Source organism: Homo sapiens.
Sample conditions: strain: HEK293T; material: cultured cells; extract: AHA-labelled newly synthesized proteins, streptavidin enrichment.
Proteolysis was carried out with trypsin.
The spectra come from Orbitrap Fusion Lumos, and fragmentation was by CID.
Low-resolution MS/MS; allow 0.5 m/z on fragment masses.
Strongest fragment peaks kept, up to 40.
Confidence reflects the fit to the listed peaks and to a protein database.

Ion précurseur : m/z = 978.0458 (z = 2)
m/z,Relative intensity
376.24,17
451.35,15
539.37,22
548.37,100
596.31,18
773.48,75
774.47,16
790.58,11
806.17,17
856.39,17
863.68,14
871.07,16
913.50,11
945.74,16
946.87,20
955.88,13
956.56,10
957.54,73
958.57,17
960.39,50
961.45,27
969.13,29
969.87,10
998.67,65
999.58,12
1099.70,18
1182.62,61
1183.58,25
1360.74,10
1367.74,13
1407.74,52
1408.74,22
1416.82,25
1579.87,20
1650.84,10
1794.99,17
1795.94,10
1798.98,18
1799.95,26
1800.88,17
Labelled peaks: 451.35 -> y1 | 548.37 -> y2 | 773.48 -> y4 | 998.67 -> y6 | 1099.70 -> y7 | 1416.82 -> y10 | 1579.87 -> y11 | 790.58 -> y11++ | 376.24 -> b1 | 539.37 -> b2 | 596.31 -> b3 | 856.39 -> b5 | 957.54 -> b6 | 1182.62 -> b8 | 1407.74 -> b10 | 969.13 -> prec-H2O++ | 969.87 -> prec-NH3++ | 774.47 -> y4 13C | 958.57 -> b6 13C | 999.58 -> y6 13C | 1183.58 -> b8 13C | 1408.74 -> b10 13C
Proposed peptide: [+304.2071]-AYGPYTPQPQPK[+304.2071] 0.99
Mods: a TMTpro tag on the N-terminus and a TMTpro tag on K12 | Formula: C79[13C]14H141N17[15N]4O24 | Monoisotopic mass: 1954.0809 Da | Precursor mass error: -2.0 ppm | Matched intensity: 70% | Bonds covered: 8 of 11 | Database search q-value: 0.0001 | From protein: Forkhead box protein C1 (FOXC1, Q12948) | Protein positions: 63-74 | Organism: Homo sapiens